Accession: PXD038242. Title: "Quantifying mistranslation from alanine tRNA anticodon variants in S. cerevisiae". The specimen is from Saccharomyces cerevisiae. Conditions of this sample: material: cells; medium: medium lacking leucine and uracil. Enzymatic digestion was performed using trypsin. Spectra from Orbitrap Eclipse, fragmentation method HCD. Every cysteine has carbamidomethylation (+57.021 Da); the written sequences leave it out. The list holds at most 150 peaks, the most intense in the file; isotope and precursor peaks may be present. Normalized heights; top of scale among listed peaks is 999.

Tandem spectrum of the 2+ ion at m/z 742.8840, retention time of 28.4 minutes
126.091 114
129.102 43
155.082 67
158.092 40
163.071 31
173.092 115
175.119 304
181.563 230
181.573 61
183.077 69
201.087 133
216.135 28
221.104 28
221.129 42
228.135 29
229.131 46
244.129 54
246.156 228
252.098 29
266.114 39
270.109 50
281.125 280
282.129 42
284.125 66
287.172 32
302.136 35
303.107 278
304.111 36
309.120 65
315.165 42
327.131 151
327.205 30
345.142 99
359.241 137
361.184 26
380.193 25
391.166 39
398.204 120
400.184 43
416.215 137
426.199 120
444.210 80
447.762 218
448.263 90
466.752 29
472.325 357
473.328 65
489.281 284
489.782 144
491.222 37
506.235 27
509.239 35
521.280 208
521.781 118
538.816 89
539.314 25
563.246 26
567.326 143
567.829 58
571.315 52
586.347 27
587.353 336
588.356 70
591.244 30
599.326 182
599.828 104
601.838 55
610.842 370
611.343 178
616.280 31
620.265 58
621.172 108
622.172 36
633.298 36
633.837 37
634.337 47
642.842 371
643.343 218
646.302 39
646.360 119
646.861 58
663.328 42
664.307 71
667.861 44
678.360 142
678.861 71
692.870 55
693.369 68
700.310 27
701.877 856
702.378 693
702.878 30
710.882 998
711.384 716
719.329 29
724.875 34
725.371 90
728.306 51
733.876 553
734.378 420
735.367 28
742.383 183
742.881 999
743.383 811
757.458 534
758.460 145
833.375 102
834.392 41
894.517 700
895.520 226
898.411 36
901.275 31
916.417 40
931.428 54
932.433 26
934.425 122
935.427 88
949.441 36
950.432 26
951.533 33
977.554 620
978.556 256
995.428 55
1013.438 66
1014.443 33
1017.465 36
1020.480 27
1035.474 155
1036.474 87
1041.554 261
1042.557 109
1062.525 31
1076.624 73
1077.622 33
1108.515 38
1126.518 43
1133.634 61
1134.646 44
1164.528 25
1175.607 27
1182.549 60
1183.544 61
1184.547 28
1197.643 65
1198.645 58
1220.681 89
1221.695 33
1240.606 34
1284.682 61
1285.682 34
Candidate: EASGVM(ox)HK(ac)DLIAR
Estimated confidence: 99%
Calculated monoisotopic mass: 1483.7453 Da
Intensity explained: 71%
Cleavages seen: 12 of 12
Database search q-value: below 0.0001
Taxon: Saccharomyces cerevisiae
Measured neutral mass: 1483.753 Da
Annotated peaks: prec²⁺ 742.881, prec-CH4SO²⁺ 710.882, prec²⁺ 13C 743.383, prec-CH4SO²⁺ 13C 711.384, y7 894.517, y8-CH4SO 977.554, prec-H2O²⁺ 733.876, y6 757.458, prec-H2O²⁺ 13C 734.378, y11²⁺ 642.842, y11-CH4SO²⁺ 610.842, y4 472.325, y5 587.353, y1 175.119, y8-CH4SO²⁺ 489.281, y8 1041.554, y8-CH4SO 13C 978.556, y2 246.156, y7 13C 895.520, y7²⁺ 447.762, y11²⁺ 13C 643.343, y8²⁺ 521.280, y10²⁺ 599.326, y11-CH4SO²⁺ 13C 611.343, b4-H2O 327.131, y6 13C 758.460, y8-CH4SO²⁺ 13C 489.782, y10-CH4SO²⁺ 567.326, y12²⁺ 678.360, y3 359.241, a5 416.215, b2 201.087, b5-H2O 426.199, y12-CH4SO²⁺ 646.360, y8²⁺ 13C 521.781, a2 173.092, immonium K(ac)-NH3 126.091, y8 13C 1042.557, y10²⁺ 13C 599.828, b4 345.142, y7²⁺ 13C 448.263, y11-CH4SO 1220.681, b5 444.210, y9-CH4SO 1076.624, y12²⁺ 13C 678.861, b7-CH4SO 664.307, y5 13C 588.356, b2-H2O 183.077, b9 1013.438, y10 1197.643, y4 13C 473.328, y11 1284.682, y12-CH4SO²⁺ 13C 646.861, y10-CH4SO²⁺ 13C 567.829, y10 13C 1198.645, b9-H2O 995.428, internal SGV 244.129, b7 728.306, b3-H2O 270.109, y11-H2O²⁺ 13C 634.337, y2-NH3 229.131, b10 1126.518, internal ASGV 315.165, y1-NH3 158.092, internal SGVM(ox) 391.166, b10-H2O 1108.515, y11-H2O²⁺ 633.837, b8 898.411, b9-CH4SO 949.441, y11 13C 1285.682, y11-CH4SO 13C 1221.695, y9-CH4SO 13C 1077.622, b9 13C 1014.443, b10-CH4SO 1062.525, b6 591.244, a7 700.310, b11-CH4SO 1175.607, a6 563.246